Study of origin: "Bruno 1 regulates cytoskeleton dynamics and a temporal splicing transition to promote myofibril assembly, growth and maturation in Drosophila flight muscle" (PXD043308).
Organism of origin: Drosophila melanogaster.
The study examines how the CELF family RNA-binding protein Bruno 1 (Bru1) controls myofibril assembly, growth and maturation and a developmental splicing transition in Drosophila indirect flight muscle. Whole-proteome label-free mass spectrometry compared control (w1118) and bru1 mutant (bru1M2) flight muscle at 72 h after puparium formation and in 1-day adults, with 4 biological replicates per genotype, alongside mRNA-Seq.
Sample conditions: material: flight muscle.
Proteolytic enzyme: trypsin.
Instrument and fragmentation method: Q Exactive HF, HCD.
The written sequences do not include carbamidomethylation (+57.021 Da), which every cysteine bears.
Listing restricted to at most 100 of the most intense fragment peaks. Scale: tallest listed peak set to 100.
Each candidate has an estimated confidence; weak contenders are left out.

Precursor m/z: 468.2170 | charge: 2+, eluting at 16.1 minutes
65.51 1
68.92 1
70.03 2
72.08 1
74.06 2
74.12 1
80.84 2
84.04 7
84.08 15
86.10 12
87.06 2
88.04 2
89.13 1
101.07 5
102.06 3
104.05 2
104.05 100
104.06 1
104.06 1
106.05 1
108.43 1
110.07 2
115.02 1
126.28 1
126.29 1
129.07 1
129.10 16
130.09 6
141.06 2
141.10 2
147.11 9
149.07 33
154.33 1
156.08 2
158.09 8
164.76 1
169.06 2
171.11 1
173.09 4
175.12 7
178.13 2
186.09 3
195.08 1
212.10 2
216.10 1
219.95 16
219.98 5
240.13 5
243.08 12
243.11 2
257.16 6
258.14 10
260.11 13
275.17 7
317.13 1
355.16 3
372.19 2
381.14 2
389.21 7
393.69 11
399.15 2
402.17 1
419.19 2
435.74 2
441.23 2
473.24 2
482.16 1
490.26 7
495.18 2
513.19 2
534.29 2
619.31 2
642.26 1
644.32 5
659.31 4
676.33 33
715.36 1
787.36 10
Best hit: MQGETNQK
P(correct): 99%
Modified residues: none
Elemental formula: C36H62N12O15S
Theoretical neutral mass: 934.4178 Da
Precursor error: +1.7 ppm
Share of listed intensity explained: 66%
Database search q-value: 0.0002
Precursor neutral mass: 934.419 Da
Peak labels:
| m/z | ion |
|---|---|
| 74.06 | immonium T |
| 84.04 | immonium E-H2O |
| 84.08 | immonium K-NH3 |
| 87.06 | immonium N |
| 101.07 | immonium Q |
| 102.06 | immonium E |
| 104.05 | immonium M |
| 129.10 | y_1-H2O |
| 130.09 | y_1-NH3 |
| 147.11 | y_1 |
| 158.09 | int(QG-CO) |
| 186.09 | int(QG) |
| 216.10 | int(TN) |
| 243.08 | b_2-NH3 |
| 243.11 | int(NQ) |
| 257.16 | y_2-H2O |
| 258.14 | y_2-NH3 |
| 260.11 | b_2 |
| 275.17 | y_2 |
| 317.13 | b_3 |
| 372.19 | y_3-NH3 |
| 389.21 | y_3 |
| 393.69 | y_7-H2O^2+ |
| 473.24 | y_4-NH3 |
| 490.26 | y_4 |
| 619.31 | y_5 |
| 676.33 | y_6 |
| 787.36 | y_7-NH3 |